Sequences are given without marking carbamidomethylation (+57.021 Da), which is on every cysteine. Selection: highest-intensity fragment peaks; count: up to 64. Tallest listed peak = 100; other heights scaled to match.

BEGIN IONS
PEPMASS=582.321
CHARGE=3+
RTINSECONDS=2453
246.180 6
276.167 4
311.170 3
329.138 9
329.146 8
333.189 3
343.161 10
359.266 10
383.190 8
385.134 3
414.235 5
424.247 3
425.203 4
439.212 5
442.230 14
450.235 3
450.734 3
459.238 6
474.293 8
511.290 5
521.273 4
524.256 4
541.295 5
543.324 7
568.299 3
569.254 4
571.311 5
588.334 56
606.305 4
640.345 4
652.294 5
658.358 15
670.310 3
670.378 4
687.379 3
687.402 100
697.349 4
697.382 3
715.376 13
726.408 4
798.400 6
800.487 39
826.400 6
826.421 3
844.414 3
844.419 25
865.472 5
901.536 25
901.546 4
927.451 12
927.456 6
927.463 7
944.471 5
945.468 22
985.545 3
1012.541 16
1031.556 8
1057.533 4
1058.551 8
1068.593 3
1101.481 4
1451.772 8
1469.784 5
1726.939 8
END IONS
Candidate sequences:
#1 FKGPLDGETLVNDLVK (confident, 99%)
PTMs: none | Calculated monoisotopic mass: 1743.9407 Da | Share of listed intensity explained: 70% | Cleavages seen: 12 of 15 | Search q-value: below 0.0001 | Source protein: Glutamate--tRNA ligase (gltX, Q9A721) | Taxon: Caulobacter vibrioides | Measured neutral mass: 1743.941 Da | Order not shown by the fragments: F1-K2, P4-L5, V15-K16
Fragment matches: 246.180 -> y_2, 359.266 -> y_3, 474.293 -> y_4, 588.334 -> y_5, 687.402 -> y_6, 800.487 -> y_7, 901.536 -> y_8, 1469.784 -> y_14, 276.167 -> b_2, 333.189 -> b_3, 543.324 -> b_5, 658.358 -> b_6, 715.376 -> b_7, 844.419 -> b_8, 945.468 -> b_9, 1058.551 -> b_10, 571.311 -> y_5-NH3, 670.378 -> y_6-NH3, 1451.772 -> y_14-H2O, 640.345 -> b_6-H2O, 826.400 -> b_8-H2O, 927.456 -> b_9-H2O, 687.379 -> a_7, 329.146 -> int. VND, 343.161 -> int. NDL, 383.190 -> int. GPLD, 442.230 -> int. LVND

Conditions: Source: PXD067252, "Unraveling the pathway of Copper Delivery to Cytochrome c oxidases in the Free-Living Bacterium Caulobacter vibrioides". Source species: Caulobacter vibrioides NA1000. Experimental condition: strain: NA1000; material: whole cells. Enzyme used for proteolysis: trypsin. The spectra were recorded on timsTOF Pro.